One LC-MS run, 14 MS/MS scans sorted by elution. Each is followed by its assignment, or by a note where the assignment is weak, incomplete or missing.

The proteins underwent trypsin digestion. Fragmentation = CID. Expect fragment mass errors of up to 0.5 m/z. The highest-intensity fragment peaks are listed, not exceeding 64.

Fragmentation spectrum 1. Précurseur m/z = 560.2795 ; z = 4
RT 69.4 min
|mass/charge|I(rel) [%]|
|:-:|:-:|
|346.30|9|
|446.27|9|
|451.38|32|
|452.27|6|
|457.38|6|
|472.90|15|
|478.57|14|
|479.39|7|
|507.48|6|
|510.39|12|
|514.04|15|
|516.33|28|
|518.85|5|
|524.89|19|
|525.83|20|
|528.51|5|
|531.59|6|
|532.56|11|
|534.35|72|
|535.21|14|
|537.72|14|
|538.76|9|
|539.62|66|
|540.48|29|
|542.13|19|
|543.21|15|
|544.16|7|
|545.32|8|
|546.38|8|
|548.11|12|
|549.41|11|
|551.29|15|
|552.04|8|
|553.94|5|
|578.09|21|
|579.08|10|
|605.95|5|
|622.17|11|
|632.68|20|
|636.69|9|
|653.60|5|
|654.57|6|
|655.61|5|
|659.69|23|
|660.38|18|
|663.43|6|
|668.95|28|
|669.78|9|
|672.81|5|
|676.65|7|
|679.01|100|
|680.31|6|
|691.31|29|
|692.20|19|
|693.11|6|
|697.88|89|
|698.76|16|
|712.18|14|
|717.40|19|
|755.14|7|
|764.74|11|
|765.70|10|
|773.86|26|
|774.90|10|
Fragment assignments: no assignments
Candidates: unknown
Measured neutral mass: 2237.089 Da

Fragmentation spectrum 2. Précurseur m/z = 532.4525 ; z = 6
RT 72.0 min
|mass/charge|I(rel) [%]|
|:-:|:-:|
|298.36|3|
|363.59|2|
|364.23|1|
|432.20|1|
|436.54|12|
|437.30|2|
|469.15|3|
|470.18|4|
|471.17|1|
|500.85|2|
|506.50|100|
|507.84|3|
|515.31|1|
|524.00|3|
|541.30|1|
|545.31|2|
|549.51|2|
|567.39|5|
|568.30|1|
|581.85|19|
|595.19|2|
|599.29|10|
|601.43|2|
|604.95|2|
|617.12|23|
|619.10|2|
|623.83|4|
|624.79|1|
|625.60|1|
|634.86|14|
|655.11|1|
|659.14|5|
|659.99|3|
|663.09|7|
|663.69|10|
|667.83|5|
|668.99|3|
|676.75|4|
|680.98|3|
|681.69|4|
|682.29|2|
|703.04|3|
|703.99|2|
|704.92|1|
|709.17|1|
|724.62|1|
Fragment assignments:
ion	m/z
y16+++	581.85
b5	470.18
b5 M+1	471.17
Candidates:
  VADALANAAGHLDDLPGALSALSDLH[Carbamidomethyl]AHKLR | 0.15
  VADALANAAGHLDDLPGALSALSDLHAH[Carbamidomethyl]KLR | 0.15
The peaks do not settle the modification site.
Measured neutral mass: 3188.671 Da

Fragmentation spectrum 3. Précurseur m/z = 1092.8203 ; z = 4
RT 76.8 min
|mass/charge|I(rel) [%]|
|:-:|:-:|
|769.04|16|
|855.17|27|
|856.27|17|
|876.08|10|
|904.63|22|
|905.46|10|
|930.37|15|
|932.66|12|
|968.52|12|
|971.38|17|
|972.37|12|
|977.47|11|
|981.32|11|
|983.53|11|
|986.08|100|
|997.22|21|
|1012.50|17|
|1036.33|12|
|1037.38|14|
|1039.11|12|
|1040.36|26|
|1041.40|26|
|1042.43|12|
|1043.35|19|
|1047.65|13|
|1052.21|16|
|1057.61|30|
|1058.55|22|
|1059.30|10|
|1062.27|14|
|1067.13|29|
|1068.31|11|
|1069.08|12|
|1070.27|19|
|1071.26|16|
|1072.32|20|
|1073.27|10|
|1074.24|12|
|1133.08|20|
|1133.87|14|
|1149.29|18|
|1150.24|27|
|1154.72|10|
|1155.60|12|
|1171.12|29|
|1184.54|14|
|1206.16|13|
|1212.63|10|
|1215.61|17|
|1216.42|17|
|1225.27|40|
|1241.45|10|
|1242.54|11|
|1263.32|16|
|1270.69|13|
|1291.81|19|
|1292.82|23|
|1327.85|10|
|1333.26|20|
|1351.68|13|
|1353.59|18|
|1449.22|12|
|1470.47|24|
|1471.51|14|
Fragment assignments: no assignments
Candidates: unidentified
Measured neutral mass: 4367.252 Da

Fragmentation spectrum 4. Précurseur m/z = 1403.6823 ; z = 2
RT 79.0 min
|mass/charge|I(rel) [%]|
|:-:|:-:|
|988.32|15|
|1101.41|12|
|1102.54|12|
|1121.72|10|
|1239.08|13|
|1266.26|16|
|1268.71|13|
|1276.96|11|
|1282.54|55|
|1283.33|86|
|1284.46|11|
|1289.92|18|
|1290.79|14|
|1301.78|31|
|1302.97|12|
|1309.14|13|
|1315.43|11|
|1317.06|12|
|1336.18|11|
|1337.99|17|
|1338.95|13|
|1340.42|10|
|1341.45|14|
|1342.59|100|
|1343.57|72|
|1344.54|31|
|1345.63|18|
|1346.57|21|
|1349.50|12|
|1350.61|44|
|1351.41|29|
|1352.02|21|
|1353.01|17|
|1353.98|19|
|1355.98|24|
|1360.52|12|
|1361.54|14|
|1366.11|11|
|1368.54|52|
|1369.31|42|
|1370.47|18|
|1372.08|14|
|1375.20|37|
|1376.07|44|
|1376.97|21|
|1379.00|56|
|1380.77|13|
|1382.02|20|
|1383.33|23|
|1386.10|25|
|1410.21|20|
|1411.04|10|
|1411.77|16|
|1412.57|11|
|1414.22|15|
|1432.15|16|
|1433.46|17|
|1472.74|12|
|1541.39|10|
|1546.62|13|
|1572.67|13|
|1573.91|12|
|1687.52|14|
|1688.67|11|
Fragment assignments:
ion	m/z
y7	988.32
y12	1572.67
b10-NH3	1102.54
y8 or b10-H2O	1101.41
Candidates:
  DFSALESQLQDTQELLQE[Carbamidomethyl]ENRQK | 0.20
  DFSALESQLQDTQELLQEE[Carbamidomethyl]NRQK | 0.20
The peaks do not settle the modification site.
Measured neutral mass: 2805.350 Da

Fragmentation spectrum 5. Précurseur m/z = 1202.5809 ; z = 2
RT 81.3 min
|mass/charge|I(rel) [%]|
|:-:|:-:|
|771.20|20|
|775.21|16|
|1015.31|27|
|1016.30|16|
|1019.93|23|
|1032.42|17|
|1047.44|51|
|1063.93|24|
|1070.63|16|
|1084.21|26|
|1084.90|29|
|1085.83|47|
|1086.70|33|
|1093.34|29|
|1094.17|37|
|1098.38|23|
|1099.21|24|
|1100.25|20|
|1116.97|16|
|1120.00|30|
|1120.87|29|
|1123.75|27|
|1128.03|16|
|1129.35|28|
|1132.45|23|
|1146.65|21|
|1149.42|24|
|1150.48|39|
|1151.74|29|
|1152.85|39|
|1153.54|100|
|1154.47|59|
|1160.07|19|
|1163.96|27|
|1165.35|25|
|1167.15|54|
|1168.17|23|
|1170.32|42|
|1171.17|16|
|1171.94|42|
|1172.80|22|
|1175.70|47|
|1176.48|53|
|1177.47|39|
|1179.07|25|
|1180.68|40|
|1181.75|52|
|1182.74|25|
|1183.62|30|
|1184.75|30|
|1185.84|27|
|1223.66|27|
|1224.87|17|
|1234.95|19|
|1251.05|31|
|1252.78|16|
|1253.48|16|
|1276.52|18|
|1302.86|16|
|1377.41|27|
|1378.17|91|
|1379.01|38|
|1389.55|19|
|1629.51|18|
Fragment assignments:
ion	m/z
y7	775.21
y11	1276.52
y12	1389.55
y20++	1167.15
b7	771.20
b9	1015.31
Candidates:
  ARGEELDEDLFLQLTGGH[Carbamidomethyl]EAF | 0.35
Measured neutral mass: 2403.147 Da

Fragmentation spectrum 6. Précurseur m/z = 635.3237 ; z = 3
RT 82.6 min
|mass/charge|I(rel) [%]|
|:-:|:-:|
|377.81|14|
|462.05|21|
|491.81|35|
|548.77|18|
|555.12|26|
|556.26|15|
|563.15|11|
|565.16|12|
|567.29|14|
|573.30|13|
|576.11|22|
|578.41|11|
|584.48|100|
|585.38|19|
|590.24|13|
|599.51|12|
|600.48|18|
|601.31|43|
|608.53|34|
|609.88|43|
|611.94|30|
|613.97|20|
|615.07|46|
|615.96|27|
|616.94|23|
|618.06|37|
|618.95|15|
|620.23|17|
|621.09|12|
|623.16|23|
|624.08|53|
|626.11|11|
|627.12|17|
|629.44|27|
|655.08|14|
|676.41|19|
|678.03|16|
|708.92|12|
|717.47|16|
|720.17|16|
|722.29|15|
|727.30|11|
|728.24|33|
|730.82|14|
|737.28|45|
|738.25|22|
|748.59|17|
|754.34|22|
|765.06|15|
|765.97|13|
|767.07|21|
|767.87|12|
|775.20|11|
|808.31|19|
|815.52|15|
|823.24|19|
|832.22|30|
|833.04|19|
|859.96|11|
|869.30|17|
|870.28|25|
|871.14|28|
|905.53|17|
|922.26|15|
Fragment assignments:
ion	m/z
y5	590.24
y6	737.28
y7	808.31
y8++	462.05
b6	754.34
b6++	377.81
b7	869.30
b8++	491.81
b9++	548.77
b10++	584.48
b12++	722.29
y6 M+1	738.25
Candidates:
  [Carbamidomethyl]-HEAFLVDLNAFENSIK | 0.50
  H[Carbamidomethyl]EAFLVDLNAFENSIK | 0.15
  HE[Carbamidomethyl]AFLVDLNAFENSIK | 0.05
The peaks do not settle the modification site.
Measured neutral mass: 1902.949 Da

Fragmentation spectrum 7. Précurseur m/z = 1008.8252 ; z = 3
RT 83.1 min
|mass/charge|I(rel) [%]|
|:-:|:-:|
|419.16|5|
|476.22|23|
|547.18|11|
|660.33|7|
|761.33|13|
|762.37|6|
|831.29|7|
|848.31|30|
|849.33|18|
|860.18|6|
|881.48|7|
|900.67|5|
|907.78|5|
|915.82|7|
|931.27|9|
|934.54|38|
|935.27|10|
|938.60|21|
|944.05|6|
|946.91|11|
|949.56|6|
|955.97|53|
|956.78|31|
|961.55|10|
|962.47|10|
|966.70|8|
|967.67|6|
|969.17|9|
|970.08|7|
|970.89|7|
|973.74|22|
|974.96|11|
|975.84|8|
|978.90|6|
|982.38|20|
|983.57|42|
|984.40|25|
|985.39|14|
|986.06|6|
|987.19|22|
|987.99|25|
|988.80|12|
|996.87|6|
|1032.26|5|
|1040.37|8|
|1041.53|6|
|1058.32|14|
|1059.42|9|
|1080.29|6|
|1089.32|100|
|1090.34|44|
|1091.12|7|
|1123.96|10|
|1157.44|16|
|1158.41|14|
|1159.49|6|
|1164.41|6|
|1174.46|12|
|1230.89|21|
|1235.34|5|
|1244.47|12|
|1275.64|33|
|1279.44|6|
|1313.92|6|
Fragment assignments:
ion	m/z
y3	419.16
y4	476.22
y5	547.18
y6	660.33
y7	761.33
y9	961.55
y17++	934.54
y18++	983.57
y20++	1089.32
b9	1058.32
b10	1157.44
b17++	996.87
b7-NH3	831.29
b17-H2O++	987.99
b7 or y15++	848.31
y7 M+1	762.37
b9 M+1	1059.42
b10 M+1	1158.41
Candidates:
  IFEC[Carbamidomethyl]QGLPIVN[Deamidated]GQC[Carbamidomethyl]DPYATVTLAGPFR | 0.80
  IFEC[Carbamidomethyl]QGLPIVNGQ[Deamidated]C[Carbamidomethyl]DPYATVTLAGPFR | 0.15
The peaks do not settle the modification site.
Measured neutral mass: 3023.454 Da

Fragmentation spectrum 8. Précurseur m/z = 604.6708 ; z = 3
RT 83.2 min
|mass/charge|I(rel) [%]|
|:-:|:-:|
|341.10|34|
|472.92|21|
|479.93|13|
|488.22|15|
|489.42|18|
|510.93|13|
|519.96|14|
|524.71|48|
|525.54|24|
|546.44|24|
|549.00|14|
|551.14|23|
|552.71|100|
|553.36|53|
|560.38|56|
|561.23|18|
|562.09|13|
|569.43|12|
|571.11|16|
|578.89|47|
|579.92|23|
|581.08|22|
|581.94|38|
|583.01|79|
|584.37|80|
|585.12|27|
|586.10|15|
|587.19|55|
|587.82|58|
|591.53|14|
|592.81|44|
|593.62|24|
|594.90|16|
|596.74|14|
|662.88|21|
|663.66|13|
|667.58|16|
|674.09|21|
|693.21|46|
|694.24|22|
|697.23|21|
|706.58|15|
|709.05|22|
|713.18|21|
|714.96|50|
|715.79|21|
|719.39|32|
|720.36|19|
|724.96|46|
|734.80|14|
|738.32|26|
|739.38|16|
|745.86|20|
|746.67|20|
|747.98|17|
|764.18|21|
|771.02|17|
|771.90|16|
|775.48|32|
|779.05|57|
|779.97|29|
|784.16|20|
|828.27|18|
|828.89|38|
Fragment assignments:
ion	m/z
y4	488.22
y8++	472.92
y12++	714.96
y13++	779.05
y14++	828.89
y14+++	552.71
b12++	662.88
b13++	719.39
b14++	784.16
Candidates:
  GVVQDLQQAISK[Carbamidomethyl]LEAR | 0.25
  GVVQD[Carbamidomethyl]LQQAISKLEAR | 0.10
The peaks do not settle the modification site.
Measured neutral mass: 1810.991 Da

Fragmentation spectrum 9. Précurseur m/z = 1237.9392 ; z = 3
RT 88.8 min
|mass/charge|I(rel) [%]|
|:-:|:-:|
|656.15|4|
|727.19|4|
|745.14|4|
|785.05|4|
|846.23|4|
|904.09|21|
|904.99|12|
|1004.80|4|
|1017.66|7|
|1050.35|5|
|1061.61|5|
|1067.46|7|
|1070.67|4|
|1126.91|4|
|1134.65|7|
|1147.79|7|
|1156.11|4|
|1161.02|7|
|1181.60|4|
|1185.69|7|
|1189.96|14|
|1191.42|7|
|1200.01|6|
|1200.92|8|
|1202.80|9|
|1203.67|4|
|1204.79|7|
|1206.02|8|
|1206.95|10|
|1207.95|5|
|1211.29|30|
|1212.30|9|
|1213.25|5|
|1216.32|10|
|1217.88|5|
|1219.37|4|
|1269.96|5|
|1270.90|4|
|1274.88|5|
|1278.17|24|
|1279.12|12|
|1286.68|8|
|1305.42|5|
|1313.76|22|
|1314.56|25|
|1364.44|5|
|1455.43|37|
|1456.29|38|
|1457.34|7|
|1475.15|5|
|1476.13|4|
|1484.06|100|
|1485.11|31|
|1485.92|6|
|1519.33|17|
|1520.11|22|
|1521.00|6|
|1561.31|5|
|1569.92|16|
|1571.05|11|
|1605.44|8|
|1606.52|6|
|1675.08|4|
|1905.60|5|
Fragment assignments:
ion	m/z
y16++	904.09
y18++	1017.66
y23++	1278.17
y24++	1313.76
y27++	1455.43
y28++	1484.06
y29++	1519.33
y30++	1569.92
y31++	1605.44
b8	745.14
b15	1314.56
b33++	1675.08
y21-H2O++	1189.96
b12-H2O	1067.46
a15	1286.68
Candidates:
  GLSDEATAGPSVAGTEFSNIPGLLAIEHELQQDSEK isolated at M+1 | 0.90
Molecular formula: C159H252N42O60; Calculated monoisotopic mass: 3709.7959 Da; Bond coverage: 11 of 35; Measured neutral mass: 3710.796 Da (M+1 peak)

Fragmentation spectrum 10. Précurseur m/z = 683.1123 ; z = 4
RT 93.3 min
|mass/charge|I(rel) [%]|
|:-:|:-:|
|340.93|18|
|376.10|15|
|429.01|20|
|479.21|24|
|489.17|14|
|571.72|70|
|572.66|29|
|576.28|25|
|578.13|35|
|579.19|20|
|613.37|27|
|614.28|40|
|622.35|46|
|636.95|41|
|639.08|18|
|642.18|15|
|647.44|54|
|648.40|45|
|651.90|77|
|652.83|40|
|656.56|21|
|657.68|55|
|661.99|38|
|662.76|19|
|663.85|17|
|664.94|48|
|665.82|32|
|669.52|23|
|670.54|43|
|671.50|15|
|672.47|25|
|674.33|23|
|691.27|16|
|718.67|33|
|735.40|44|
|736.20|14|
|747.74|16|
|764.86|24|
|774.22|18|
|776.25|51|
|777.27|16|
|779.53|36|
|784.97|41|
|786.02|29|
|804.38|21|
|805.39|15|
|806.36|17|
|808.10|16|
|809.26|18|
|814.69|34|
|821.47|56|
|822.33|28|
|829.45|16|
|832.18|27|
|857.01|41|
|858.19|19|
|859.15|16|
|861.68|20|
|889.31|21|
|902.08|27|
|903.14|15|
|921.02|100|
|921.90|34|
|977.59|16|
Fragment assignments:
ion	m/z
y4	376.10
y5	489.17
y6	576.28
y7	647.44
y8	776.25
y9	889.31
b13++	764.86
b14++	821.47
b15++	857.01
b16++	921.02
b17++	977.59
b22+++	814.69
y8 M+1	777.27
Candidates:
  [Carbamidomethyl]-KSLEGDLEDLKDQIAQLEASLSAAK | 0.35
  KSLEGDLE[Carbamidomethyl]DLKDQIAQLEASLSAAK | 0.05
  KSLE[Carbamidomethyl]GDLEDLKDQIAQLEASLSAAK | 0.05
  KSLEGDLED[Carbamidomethyl]LKDQIAQLEASLSAAK | 0.05
The peaks do not settle the modification site.
Measured neutral mass: 2728.420 Da

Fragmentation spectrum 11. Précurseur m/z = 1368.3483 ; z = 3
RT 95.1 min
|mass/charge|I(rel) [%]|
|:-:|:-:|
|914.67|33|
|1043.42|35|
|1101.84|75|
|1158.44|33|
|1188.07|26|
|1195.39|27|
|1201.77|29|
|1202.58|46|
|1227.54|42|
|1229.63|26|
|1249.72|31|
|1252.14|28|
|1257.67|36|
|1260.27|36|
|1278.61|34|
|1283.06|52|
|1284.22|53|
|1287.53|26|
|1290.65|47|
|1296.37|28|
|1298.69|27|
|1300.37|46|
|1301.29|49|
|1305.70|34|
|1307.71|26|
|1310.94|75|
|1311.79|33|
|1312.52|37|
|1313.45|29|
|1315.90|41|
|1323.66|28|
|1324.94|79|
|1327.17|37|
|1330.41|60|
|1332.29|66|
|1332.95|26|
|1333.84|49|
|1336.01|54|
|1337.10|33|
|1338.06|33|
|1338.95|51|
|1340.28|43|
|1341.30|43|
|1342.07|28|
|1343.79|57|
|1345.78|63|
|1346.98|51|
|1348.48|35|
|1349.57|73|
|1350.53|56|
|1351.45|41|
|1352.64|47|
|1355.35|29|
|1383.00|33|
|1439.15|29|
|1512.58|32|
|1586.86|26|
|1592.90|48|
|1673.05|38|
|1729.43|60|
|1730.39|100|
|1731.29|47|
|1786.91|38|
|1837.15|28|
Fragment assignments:
ion	m/z
y9	1043.42
y11	1227.54
y20++	1101.84
y21++	1158.44
y22++	1201.77
y23++	1252.14
y24++	1332.29
y25++	1383.00
y30++	1729.43
b28++	1586.86
Candidates:
  LSTETINC[Carbamidomethyl]YQQTC[Carbamidomethyl]TSLSATDRTETLALLQQVMGVLR isolated at M+1 | 0.80
  LSTETINC[Carbamidomethyl]YQ[Deamidated]QTC[Carbamidomethyl]TSLSATDRTETLALLQQVMGVLR | 0.05
Deamidation and a 13C precursor both add about 1 Da.
Measured neutral mass: 4102.023 Da (M+1 peak)

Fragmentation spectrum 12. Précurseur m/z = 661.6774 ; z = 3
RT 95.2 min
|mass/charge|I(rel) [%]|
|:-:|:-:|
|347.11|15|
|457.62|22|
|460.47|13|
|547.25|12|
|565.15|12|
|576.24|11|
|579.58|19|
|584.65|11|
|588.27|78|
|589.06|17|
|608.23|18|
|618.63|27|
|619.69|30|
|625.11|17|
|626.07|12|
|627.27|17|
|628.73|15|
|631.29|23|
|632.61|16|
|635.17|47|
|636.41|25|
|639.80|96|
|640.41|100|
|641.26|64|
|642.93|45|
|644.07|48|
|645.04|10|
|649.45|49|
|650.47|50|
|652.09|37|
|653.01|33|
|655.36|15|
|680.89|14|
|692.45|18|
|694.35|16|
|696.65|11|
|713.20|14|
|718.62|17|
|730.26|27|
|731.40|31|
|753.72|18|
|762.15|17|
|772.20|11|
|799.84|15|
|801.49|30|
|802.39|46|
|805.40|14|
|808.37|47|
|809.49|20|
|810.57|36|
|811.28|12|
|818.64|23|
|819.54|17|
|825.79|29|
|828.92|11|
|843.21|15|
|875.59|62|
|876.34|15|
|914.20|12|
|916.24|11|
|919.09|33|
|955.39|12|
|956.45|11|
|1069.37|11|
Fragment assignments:
ion	m/z
y3	347.11
y5	547.25
y7	808.37
y8	955.39
y9	1069.37
y11++	627.27
b7	631.29
b8	730.26
b9	843.21
b10++	457.62
b12++	588.27
b17++	875.59
b18++	919.09
y7 M+1	809.49
Candidates:
  [Carbamidomethyl]-AGATSEGVLANFFNSLLSK | 0.45
  AGATSE[Carbamidomethyl]GVLANFFNSLLSK | 0.10
The peaks do not settle the modification site.
Measured neutral mass: 1982.010 Da

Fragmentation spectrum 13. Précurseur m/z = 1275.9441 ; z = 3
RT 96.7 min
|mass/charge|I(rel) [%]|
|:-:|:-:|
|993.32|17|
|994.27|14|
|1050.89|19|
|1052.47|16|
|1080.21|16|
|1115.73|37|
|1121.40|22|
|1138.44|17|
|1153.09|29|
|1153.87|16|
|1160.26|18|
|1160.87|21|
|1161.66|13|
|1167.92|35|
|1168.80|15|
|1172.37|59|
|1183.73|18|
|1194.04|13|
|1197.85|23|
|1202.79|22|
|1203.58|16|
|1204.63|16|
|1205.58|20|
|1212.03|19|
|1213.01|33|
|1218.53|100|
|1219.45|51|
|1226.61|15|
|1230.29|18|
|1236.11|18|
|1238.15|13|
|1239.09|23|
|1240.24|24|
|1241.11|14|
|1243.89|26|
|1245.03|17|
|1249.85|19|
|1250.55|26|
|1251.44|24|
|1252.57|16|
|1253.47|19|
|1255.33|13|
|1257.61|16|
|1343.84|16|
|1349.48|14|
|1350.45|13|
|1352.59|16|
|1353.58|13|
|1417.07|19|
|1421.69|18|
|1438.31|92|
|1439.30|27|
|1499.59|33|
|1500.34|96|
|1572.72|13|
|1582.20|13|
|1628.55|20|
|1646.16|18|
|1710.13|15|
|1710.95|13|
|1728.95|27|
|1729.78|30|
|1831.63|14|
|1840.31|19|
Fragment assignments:
ion	m/z
y9	1121.40
y10	1250.55
y31+++	1218.53
b20++	1138.44
b24++	1352.59
b30++	1710.13
y23++ or b25++	1417.07
y10 M+1	1251.44
Candidates:
  ATPPQIVNGNHYC[Carbamidomethyl]GDYELFVEAVEQDTLQEFLK isolated at M+1 | 0.45
Measured neutral mass: 3824.810 Da (M+1 peak)

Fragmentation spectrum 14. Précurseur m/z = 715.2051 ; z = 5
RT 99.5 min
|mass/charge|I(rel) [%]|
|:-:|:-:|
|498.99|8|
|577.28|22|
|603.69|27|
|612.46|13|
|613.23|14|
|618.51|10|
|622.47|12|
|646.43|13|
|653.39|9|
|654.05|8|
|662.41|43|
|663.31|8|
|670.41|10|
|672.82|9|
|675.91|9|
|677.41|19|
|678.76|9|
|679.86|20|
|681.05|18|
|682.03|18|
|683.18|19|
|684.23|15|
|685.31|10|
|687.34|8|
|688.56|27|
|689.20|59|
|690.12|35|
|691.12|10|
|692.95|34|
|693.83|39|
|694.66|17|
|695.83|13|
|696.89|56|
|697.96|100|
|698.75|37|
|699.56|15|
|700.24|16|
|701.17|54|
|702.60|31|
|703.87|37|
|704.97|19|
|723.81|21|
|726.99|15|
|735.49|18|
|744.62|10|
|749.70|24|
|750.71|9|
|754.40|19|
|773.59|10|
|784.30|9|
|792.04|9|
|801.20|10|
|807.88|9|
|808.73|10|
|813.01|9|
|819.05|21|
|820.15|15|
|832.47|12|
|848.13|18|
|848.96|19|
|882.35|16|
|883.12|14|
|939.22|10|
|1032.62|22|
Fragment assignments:
ion	m/z
y12++	662.41
y13++	697.96
y17++	939.22
b15++	848.13
b18++	1032.62
Candidates:
  LNDSNKILVQQTLNILQQLAVAMGANIRQHVK isolated at M+1 | 0.90
Molecular formula: C155H268N48O46S; Calculated monoisotopic mass: 3569.9828 Da; Bond coverage: 4 of 31; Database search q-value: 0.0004; Measured neutral mass: 3570.989 Da (M+1 peak)